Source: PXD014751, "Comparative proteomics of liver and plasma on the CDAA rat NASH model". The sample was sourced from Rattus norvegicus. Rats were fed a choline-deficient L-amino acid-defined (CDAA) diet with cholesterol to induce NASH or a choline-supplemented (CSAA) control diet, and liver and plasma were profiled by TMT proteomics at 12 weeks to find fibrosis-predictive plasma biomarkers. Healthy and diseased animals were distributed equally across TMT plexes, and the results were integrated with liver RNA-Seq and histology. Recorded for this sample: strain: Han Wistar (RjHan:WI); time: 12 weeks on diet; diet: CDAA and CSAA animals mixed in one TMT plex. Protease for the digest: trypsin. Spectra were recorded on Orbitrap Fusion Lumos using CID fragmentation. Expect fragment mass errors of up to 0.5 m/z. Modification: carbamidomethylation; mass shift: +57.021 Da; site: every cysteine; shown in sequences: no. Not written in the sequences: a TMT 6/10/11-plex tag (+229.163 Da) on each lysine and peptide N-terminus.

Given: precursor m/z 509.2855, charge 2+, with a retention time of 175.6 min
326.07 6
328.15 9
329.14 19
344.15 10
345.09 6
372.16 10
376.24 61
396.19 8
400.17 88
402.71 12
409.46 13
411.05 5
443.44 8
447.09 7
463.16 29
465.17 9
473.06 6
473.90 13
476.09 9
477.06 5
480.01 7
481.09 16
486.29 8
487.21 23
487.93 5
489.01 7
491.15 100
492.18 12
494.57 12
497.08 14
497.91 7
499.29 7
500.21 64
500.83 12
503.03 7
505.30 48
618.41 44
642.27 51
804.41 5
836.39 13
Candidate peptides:
  VALEEVE, 0.80
Precursor neutral mass: 1016.556 Da
Peaks accounted for: 329.14 = b1; 372.16 = a2; 376.24 = y3; 400.17 = b2; 487.21 = y4-H2O; 500.21 = parent-H2O(2+); 505.30 = y4; 618.41 = y5; 642.27 = b4